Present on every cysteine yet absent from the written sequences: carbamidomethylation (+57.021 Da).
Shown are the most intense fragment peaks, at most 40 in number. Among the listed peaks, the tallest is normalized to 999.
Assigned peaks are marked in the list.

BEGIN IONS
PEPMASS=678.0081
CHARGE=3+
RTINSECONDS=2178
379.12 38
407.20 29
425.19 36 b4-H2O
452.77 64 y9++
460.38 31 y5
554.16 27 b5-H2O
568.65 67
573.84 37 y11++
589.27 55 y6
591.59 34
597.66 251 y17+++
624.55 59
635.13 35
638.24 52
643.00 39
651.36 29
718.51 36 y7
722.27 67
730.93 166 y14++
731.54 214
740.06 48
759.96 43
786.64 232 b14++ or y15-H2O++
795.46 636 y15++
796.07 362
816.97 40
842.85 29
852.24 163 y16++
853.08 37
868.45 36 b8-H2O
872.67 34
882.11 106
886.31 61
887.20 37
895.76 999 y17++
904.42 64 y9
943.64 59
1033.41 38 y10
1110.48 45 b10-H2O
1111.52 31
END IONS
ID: EISIEDAKLEGEEEAKGGK, probability 0.99
Monoisotopic mass: 2031.0008 Da
Share of listed intensity explained: 65%
Bond coverage: 10 of 18
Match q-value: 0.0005
Neutral mass: 2031.002 Da

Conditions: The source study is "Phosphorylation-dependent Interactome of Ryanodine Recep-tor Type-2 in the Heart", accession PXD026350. This sample is of Mus musculus origin. Experimental condition: material: heart ventricle lysate. The protein sample was treated with trypsin for digestion. Fragmentation by CID; spectra measured on LTQ Orbitrap Discovery. Fragment m/z values are accurate only to about 0.5.